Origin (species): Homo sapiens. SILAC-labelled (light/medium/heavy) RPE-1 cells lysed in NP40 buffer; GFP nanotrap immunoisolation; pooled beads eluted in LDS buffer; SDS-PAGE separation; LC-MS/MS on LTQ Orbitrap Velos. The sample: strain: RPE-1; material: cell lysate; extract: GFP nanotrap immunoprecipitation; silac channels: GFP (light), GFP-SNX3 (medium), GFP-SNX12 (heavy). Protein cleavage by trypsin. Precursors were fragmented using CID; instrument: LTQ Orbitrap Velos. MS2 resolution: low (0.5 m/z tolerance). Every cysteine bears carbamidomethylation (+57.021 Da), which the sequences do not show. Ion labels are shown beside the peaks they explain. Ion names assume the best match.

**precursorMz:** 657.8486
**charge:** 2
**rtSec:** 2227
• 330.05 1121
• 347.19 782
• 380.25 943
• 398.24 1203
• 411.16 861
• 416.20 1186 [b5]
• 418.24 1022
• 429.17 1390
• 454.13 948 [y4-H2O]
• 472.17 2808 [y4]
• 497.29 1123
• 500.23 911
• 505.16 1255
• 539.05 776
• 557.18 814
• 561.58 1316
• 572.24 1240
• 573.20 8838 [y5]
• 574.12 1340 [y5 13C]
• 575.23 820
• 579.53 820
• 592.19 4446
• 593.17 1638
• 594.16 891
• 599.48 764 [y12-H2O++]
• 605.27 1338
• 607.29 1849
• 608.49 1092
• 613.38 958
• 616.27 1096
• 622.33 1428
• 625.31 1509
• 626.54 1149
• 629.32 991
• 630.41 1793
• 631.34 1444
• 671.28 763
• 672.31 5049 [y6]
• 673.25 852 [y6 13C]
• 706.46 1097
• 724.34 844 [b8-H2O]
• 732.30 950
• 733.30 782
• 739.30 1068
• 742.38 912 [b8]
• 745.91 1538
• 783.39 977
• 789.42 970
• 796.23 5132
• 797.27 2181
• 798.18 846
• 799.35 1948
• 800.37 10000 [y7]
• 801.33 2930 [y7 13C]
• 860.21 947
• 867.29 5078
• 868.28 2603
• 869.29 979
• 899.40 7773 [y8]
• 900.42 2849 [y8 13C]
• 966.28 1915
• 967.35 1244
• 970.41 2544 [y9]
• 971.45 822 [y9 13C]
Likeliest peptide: VGSTAVQVTSAER(+10) (99%)
Theoretical neutral mass: 1313.6815 Da; Error: +0.9 ppm; Explained intensity: 42%; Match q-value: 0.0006; Protein: Neurofibromin (NF1, P21359); Protein's organism: Homo sapiens; Observed mass: 1313.683 Da; Order taken from the database: V1-T4, S10-R13